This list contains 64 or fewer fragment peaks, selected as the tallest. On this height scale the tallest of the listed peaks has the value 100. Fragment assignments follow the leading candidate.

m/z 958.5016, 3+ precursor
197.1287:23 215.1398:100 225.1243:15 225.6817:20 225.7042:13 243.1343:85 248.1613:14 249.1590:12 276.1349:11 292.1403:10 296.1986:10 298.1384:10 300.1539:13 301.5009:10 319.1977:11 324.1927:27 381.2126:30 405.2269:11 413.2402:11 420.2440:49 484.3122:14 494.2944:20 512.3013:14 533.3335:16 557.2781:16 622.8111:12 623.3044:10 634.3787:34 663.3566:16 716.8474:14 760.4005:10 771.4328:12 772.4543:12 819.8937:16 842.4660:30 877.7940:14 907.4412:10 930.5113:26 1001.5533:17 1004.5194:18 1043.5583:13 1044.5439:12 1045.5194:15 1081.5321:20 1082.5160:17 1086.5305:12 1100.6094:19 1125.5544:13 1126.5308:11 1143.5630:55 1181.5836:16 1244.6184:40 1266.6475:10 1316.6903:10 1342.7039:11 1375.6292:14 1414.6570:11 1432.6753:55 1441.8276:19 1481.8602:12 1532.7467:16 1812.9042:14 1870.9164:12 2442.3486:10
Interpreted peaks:
- y2+, 248.16
- y3+, 319.20
- y4+, 420.24
- y5+, 533.33
- y6+, 634.38
- y7+, 771.43
- y8+, 842.47
- y10+, 1086.53
- y11+, 1143.56
- y12+, 1244.62
- y12++, 622.81
- y13+, 1375.63
- y14+, 1432.68
- y14++, 716.85
- y18+, 1812.90
- y23++, 1181.58
- y25++, 1266.65
- y26+++, 877.79
- b2+, 243.13
- b5+, 512.30
- b14+, 1441.83
- y11-H2O+, 1125.55
- y11-NH3+, 1126.53
- y14-H2O+, 1414.66
- b2-H2O+, 225.12
- b3-H2O+, 324.19
- b4-H2O+, 381.21
- b5-H2O+, 494.29
- b10-H2O+, 1043.56
- b10-NH3+, 1044.54
- b13-NH3++, 663.36
- a2+, 215.14
- a5+, 484.31
- int. HGP, 292.14
- int. HGPL, 405.23
Proposed peptide: ELVGLLNQHGPLAVGMTGEDAHTITATK
Probability: 0.99
Modified residues: none
Monoisotopic mass: 2872.4753 Da
Bonds covered: 16 of 27
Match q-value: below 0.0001
Protein match: Acetylglutamate kinase (argB, A0ABY6I2V5)
Residues: 112-139
Protein's organism: Streptomyces peucetius
Measured neutral mass: 2872.483 Da

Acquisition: organism=Streptomyces peucetius subsp. caesius. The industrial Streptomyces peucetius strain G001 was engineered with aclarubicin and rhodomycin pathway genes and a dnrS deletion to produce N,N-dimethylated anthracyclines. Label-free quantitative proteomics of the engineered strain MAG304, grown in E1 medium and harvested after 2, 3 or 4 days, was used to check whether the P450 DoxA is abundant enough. The protease used was trypsin. Setup: Q Exactive HF, HCD.